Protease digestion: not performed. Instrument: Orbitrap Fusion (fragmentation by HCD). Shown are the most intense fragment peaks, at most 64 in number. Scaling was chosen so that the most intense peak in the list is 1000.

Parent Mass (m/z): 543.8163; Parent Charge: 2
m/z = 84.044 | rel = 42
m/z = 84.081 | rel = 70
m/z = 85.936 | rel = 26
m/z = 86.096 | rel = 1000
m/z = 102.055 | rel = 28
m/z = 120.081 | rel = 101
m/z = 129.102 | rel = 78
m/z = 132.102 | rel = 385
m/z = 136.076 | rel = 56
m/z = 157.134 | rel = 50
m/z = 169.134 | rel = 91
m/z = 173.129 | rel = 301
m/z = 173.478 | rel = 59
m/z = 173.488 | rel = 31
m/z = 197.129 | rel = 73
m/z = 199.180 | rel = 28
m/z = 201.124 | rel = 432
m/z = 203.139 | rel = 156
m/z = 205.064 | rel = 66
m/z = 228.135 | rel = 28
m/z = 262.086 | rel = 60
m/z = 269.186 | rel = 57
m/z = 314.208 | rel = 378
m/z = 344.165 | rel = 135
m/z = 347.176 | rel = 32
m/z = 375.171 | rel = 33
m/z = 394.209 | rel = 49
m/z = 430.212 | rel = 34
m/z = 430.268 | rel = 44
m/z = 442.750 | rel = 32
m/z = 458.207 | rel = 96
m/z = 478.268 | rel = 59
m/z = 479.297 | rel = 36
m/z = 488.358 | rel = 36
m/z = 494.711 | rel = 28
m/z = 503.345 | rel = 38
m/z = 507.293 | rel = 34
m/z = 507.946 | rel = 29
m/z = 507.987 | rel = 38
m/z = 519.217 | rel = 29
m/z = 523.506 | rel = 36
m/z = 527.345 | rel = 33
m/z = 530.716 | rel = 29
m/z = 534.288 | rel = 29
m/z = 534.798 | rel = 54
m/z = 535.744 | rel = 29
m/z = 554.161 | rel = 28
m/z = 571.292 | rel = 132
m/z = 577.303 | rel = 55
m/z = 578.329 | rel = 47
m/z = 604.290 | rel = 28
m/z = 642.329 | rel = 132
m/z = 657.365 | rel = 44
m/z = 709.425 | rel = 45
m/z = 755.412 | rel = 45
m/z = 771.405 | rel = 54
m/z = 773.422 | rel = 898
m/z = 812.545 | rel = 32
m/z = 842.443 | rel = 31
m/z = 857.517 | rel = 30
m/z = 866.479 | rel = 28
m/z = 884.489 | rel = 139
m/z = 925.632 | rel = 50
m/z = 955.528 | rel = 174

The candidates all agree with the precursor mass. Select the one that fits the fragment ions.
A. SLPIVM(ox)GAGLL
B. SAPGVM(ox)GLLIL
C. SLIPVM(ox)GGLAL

Option C.

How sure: 99%
Fragment assignments: 132.102: y1 | 203.139: y2 | 430.268: y5 | 577.303: y6 | 773.422: y8 | 201.124: b2 | 314.208: b3 | 657.365: b6 | 771.405: b8 | 884.489: b9 | 955.528: b10 | 709.425: y8-CH4SO | 866.479: b9-H2O | 173.129: a2 | 169.134: PV-CO internal | 197.129: PV internal | 205.064: M(ox)G internal | 228.135: GGL internal | 262.086: M(ox)GG internal | 344.165: PVM(ox) internal | 375.171: M(ox)GGL internal | 458.207: PVM(ox)GG internal | 571.292: PVM(ox)GGL internal | 86.096: immonium L/I